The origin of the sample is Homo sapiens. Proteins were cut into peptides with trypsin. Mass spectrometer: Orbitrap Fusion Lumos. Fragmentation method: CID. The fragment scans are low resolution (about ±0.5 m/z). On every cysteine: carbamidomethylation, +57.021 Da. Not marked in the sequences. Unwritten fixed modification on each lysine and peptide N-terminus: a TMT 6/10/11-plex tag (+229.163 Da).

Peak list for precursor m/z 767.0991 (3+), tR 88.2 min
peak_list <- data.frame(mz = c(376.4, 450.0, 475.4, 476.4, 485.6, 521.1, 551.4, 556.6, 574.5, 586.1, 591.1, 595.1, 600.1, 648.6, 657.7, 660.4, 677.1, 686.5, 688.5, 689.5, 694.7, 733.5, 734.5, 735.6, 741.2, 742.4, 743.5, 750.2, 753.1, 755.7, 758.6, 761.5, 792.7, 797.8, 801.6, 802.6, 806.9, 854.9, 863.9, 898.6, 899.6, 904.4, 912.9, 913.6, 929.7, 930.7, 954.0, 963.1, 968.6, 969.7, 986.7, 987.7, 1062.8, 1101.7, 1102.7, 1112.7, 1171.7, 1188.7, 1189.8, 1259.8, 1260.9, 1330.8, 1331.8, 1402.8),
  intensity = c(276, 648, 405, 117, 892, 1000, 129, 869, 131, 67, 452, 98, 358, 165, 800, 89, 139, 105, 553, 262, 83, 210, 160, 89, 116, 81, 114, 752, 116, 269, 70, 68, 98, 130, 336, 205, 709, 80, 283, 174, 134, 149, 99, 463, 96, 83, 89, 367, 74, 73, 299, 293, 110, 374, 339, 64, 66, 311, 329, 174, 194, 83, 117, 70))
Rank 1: GYTPLHAAASN(deam)GQINVVK
Confidence in the match: strong, 95%
PTMs: deamidation on N11
Formula: C97[13C]8H169N25[15N]2O30
Mass error: +0.7 ppm
Cleavages seen: 14 of 17
Source protein: Serine/threonine-protein phosphatase 6 regulatory ankyrin repeat subunit B (ANKRD44, Q8N8A2)
Residues: 206-223
Taxon: Homo sapiens
Peak assignments:
376.4: y1
450.0: b6^2
475.4: y2
476.4: y2+i
485.6: b7^2
521.1: b8^2
551.4: b3
556.6: b9^2
574.5: y3
586.1: y9-18^2
591.1: b10-18^2
595.1: y9^2
600.1: b10^2
657.7: b11^2
677.1: b12-18^2
688.5: y4
689.5: y4+i
733.5: a5
743.5: b5-18
750.2: b13^2
761.5: b5
801.6: y5
802.6: y5+i
806.9: b14^2
863.9: b15^2
898.6: b6
912.9: b16^2
929.7: y6
968.6: y7-18
986.7: y7
1101.7: y8
1171.7: y9-17
1188.7: y9
1259.8: y10
1330.8: y11